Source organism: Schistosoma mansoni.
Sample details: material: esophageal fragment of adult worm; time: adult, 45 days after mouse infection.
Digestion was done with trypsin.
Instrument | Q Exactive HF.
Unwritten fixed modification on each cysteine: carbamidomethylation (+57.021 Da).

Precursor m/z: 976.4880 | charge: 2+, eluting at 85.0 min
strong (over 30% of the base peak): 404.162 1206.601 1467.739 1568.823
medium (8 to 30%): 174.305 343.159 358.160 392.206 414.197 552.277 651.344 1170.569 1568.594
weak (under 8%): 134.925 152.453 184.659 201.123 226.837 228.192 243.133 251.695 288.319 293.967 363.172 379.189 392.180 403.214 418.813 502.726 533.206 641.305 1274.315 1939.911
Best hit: DLNAAPTVYAYLAWPMR
Estimated confidence: fairly confident
Other candidates: none
Modifications: none; Cleavages seen: 5 of 16; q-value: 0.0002; Neutral mass: 1950.961 Da; Stretches of unproven order: D1-N3, P6-V8, Y9-W14, P15-R17
Explained peaks: [(201.123, "a2"), (343.159, "b3"), (403.214, "y3"), (414.197, "b4"), (1170.569, "y9"), (1467.739, "y12")]